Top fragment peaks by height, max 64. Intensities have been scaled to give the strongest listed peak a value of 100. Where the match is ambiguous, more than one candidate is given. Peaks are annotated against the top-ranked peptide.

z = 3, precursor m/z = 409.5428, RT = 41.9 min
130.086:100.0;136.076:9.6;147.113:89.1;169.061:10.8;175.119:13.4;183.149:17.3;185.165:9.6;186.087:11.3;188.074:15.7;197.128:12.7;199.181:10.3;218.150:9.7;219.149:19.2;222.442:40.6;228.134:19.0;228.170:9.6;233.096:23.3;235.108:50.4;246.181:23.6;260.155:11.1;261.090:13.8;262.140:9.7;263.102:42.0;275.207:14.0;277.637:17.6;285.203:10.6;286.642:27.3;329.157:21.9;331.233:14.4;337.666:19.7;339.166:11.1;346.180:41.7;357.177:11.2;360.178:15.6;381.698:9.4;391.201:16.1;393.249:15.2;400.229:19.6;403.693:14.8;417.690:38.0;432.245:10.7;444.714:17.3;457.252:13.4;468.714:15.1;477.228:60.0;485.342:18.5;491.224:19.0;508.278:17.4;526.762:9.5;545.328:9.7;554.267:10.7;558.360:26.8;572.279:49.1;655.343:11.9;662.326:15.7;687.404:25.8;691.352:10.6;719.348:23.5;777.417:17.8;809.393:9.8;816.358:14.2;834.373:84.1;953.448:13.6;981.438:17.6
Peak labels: y1 +K = 147.113, y2 +V = 246.181, y3 +F = 393.249, y3++ = 197.128, y4 +D = 508.278, y5 +F = 655.343, b3 +GDR = 329.157, b4 +K = 457.252, b5 +D = 572.279, b5++ = 286.642, b6 +F = 719.348, b6++ = 360.178, b7 +D = 834.373, b7++ = 417.690, b8 +F = 981.438, b8++ = 491.224, y1-NH3 = 130.086, y2-H2O = 228.170, b5-H2O = 554.267, b5-H2O++ = 277.637, b7-H2O = 816.358, a6 = 691.352, a8 = 953.448, internal DF-CO = 235.108, internal DF = 263.102, internal RK = 285.203, internal DRK = 400.229
Candidate sequences: {"GDRKDFDFVK": 0.99}
Elemental formula: C55H83N15O17
Theoretical neutral mass: 1225.6091 Da
Mass error: -2.1 ppm
Cleavages seen: 7 of 9
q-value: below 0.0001
Source protein: NAD-dependent epimerase/dehydratase domain-containing protein (KK1_010573, A0A151TWC4)
Order not fixed by the main ion series: G1-R3

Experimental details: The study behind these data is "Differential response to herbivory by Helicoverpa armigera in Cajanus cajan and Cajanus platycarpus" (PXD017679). The sample is from Cajanus cajan. The proteins had been digested by trypsin. Instrument | Q Exactive HF.